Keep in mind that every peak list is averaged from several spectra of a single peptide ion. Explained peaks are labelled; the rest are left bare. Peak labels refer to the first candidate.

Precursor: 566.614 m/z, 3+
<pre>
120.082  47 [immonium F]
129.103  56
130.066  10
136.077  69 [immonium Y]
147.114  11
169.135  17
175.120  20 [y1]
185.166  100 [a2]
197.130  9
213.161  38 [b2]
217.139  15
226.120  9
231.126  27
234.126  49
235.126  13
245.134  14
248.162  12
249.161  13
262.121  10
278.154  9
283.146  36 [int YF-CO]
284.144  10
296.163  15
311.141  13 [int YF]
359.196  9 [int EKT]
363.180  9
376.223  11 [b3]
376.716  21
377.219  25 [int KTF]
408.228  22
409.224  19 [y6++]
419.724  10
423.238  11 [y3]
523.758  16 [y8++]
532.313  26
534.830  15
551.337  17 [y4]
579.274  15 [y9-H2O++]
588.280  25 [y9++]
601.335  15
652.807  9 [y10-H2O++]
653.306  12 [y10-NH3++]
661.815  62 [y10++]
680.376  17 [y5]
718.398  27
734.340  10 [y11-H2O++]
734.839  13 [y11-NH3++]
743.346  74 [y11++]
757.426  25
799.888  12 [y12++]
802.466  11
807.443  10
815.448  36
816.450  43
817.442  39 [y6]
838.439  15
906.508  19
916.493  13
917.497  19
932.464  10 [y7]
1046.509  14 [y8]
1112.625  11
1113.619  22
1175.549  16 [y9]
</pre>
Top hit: VLYFENDHEKTFR
How sure: confident
Modified residues: none
Cleavages seen: 11 of 12
Protein match: 4-alpha-glucanotransferase (malQ, P15977)
Protein positions: 519-531
Taxon: Escherichia coli

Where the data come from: Sampled organism(s): Escherichia coli. Precursors were fragmented using HCD.